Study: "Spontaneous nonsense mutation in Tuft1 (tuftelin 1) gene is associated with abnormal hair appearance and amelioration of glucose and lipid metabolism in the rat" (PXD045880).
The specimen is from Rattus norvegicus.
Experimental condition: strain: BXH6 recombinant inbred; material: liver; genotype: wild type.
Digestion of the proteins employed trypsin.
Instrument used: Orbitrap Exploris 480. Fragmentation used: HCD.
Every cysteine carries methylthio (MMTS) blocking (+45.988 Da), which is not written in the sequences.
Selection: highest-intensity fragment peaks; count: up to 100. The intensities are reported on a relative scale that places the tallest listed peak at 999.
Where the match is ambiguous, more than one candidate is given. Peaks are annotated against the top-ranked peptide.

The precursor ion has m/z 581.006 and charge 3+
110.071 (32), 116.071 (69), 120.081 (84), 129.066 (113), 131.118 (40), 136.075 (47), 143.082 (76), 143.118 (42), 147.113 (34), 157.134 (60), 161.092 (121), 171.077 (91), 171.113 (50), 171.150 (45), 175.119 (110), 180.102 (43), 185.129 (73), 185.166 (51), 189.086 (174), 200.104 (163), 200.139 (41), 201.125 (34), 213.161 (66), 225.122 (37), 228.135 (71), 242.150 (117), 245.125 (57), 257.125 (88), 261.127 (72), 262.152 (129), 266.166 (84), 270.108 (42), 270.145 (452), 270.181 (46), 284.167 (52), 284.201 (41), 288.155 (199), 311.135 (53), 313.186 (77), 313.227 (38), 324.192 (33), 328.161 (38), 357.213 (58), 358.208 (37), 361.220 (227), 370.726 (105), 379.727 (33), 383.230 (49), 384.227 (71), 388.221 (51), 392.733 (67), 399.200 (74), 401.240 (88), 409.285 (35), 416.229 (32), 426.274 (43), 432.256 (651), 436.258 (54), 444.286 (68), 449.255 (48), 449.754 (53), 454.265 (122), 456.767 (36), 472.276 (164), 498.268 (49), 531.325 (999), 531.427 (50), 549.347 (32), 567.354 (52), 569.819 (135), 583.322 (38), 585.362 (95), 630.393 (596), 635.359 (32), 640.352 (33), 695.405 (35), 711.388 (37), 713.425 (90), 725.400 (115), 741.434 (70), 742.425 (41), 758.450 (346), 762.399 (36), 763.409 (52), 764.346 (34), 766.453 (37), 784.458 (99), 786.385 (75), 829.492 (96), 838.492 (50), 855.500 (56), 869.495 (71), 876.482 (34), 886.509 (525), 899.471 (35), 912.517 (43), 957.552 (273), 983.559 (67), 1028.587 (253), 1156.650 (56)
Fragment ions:
- 129.07: internal-AG
- 143.08: internal-AA
- 143.12: internal-VA-CO
- 157.13: internal-LA-CO
- 161.09: a2+
- 171.08: b2-H2O+
- 171.11: internal-VA
- 175.12: y1+
- 185.13: internal-LA
- 185.17: internal-VL-CO
- 189.09: b2+
- 200.10: internal-QA
- 200.14: internal-QV-CO
- 201.13: internal-TV
- 213.16: internal-VL
- 228.14: internal-QV
- 242.15: internal-LQ
- 245.13: y2-NH3+
- 257.13: internal-GAQ
- 262.15: y2+
- 266.17: y5++
- 270.15: b3-H2O+
- 270.18: internal-VVA
- 288.16: b3+
- 313.19: internal-ALQ
- 328.16: internal-QAAG
- 357.21: internal-VAVS
- 361.22: y3+
- 370.73: y7-H2O++
- 379.73: y7++
- 383.23: b4-H2O+
- 384.23: internal-ALQA
- 401.24: b4+
- 426.27: internal-LALQ
- 432.26: y4+
- 444.29: a5+
- 454.27: b5-H2O+
- 472.28: b5+
- 531.33: y5+
- 567.35: b6-H2O+
- 569.82: y12-H2O++
- 585.36: b6+
- 630.39: y6+
- 635.36: y13++
- 695.41: b7-H2O+
- 713.43: b7+
- 741.43: y7-NH3+
- 758.45: y7+
- 766.45: b8-H2O+
- 784.46: b8+
- 829.49: y8+
- 855.50: b9+
- 869.50: y9-NH3+
- 886.51: y9+
- 912.52: b10+
- 957.55: y10+
- 983.56: b11+
- 1028.59: y11+
- 1156.65: y12+
Hits:
  STVLALQAAGAQVVAVSR (0.99)
PTMs: none; Calculated monoisotopic mass: 1739.9894 Da; Share of listed intensity explained: 81%; Backbone bonds with an ion: 16 of 17; From protein: L-xylulose reductase (Dcxr, Q920P0); Protein positions: 22-39; Species: Rattus norvegicus